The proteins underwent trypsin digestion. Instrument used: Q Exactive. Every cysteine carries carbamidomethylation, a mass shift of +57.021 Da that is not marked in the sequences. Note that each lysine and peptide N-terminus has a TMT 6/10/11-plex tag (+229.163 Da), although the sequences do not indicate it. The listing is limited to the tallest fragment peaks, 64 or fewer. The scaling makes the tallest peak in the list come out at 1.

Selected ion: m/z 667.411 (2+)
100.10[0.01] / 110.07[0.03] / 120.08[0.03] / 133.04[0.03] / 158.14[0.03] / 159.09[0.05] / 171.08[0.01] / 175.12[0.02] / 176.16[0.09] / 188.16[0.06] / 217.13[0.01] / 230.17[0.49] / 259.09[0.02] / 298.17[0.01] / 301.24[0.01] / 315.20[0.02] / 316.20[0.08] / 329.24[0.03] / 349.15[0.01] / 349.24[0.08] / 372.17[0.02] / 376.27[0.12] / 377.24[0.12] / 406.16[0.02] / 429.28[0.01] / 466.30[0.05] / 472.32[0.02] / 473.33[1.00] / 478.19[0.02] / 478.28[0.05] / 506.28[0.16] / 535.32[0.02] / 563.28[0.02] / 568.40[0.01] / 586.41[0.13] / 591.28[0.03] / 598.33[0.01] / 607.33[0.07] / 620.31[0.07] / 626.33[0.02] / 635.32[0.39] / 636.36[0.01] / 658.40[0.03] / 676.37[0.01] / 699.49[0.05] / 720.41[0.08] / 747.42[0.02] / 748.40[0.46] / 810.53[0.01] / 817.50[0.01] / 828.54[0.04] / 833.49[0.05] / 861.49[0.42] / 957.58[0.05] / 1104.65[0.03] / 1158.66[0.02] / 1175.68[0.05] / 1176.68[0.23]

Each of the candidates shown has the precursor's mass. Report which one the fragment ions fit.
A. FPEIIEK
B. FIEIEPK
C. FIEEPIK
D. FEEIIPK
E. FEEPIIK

D, that is, FEEIIPK.

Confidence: 0.90
Other candidates: FEEILPK	0.10
What each peak is (best match): 376.27 -> y_1, 473.33 -> y_2, 586.41 -> y_3, 699.49 -> y_4, 828.54 -> y_5, 957.58 -> y_6, 377.24 -> b_1, 506.28 -> b_2, 635.32 -> b_3, 748.40 -> b_4, 861.49 -> b_5, 568.40 -> y_3-H2O, 810.53 -> y_5-H2O, 349.24 -> a_1, 478.28 -> a_2, 607.33 -> a_3, 720.41 -> a_4, 833.49 -> a_5, 658.40 -> prec-H2O^2+, 259.09 -> int EE, 372.17 -> int EEI, 120.08 -> immonium F, 230.17 -> cleaved tag